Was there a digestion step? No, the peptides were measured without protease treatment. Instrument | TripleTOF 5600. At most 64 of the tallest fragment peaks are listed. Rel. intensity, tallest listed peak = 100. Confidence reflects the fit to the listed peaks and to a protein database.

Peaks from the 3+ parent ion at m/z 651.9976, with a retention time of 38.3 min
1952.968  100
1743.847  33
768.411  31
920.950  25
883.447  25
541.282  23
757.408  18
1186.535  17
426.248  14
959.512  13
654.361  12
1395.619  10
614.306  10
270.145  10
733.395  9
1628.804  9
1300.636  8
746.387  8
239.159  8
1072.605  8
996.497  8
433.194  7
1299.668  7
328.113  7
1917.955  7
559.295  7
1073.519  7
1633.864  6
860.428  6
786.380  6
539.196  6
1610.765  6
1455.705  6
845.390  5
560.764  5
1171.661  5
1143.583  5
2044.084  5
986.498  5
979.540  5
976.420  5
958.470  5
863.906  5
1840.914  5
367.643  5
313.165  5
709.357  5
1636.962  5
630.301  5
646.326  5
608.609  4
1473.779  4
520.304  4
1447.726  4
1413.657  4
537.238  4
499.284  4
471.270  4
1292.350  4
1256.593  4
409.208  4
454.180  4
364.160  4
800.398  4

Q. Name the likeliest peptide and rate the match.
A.
* LPDDVRDFIDNLDRPPG (99%)

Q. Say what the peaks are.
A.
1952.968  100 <none>
1743.847  33 <y15>
768.411  31 <y7>
920.950  25 <y16^2>
883.447  25 <y8>
541.282  23 <y5>
757.408  18 <y13^2>
1186.535  17 <b10>
426.248  14 <y4>
959.512  13 <none>
654.361  12 <y6>
1395.619  10 <none>
614.306  10 <y16^3>
270.145  10 <y3>
733.395  9 <none>
1628.804  9 <y14>
1300.636  8 <b11>
746.387  8 <none>
239.159  8 <none>
1072.605  8 <none>
996.497  8 <y9>
433.194  7 <none>
1299.668  7 <none>
328.113  7 <int. PDD>
1917.955  7 <none>
559.295  7 <none>
1073.519  7 <none>
1633.864  6 <none>
860.428  6 <none>
786.380  6 <none>
539.196  6 <none>
1610.765  6 <y14-H2O>
1455.705  6 <none>
845.390  5 <none>
560.764  5 <none>
1171.661  5 <none>
1143.583  5 <y10>
2044.084  5 <none>
986.498  5 <none>
979.540  5 <none>
976.420  5 <none>
958.470  5 <b8>
863.906  5 <y15-NH3^2>
1840.914  5 <y16>
367.643  5 <none>
313.165  5 <none>
709.357  5 <none>
1636.962  5 <none>
630.301  5 <none>
646.326  5 <prec-NH3^3>
608.609  4 <none>
1473.779  4 <none>
520.304  4 <none>
1447.726  4 <none>
1413.657  4 <b12>
537.238  4 <none>
499.284  4 <none>
471.270  4 <none>
1292.350  4 <none>
1256.593  4 <none>
409.208  4 <y4-NH3>
454.180  4 <none>
364.160  4 <none>
800.398  4 <none>